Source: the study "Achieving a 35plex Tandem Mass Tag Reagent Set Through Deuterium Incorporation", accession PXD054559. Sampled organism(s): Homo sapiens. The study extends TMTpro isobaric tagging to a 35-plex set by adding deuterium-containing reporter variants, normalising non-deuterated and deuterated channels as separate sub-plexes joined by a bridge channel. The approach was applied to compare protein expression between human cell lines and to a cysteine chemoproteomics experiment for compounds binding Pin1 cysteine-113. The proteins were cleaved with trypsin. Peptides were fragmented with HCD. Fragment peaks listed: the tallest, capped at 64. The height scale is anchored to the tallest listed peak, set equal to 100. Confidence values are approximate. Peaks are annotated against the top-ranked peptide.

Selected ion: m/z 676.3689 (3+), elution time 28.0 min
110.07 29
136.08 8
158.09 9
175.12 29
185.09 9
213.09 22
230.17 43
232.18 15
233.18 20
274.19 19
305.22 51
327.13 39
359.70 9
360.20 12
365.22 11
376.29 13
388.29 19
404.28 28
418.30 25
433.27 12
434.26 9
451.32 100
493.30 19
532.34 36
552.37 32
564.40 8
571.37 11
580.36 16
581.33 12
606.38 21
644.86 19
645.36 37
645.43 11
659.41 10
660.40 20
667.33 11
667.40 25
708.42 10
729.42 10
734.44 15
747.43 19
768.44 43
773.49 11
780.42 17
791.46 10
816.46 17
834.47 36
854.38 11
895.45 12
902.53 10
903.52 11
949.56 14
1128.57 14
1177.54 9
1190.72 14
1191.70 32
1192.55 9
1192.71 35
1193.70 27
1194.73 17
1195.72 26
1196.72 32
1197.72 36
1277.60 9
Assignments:
y1 +K(+304.21)	451.32
y2 +T	552.37
y3 +D	667.40
y4 +T	768.44
y5^2 +V	434.26
b1 +(+304.21)-L	418.30
b2 +N	532.34
b3 +Q	660.40
b4 +S	747.43
b5 +S	834.47
b4-18	729.42
b5-18	816.46
internal-PDN	327.13
intact tag	305.22
ID: (+304.21)-LNQSSPDNVTDTK(+304.21) - 99%
PTMs: a TMTpro tag on the N-terminus and a TMTpro tag on K13
Theoretical neutral mass: 2026.0828 Da
Precursor error: +1.0 ppm
Bonds covered: 10 of 12
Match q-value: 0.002
From protein: Calmodulin-regulated spectrin-associated protein 2 (CAMSAP2, Q08AD1)
Taxon: Homo sapiens
Measured neutral mass: 2026.085 Da
Order taken from the database: P6-N8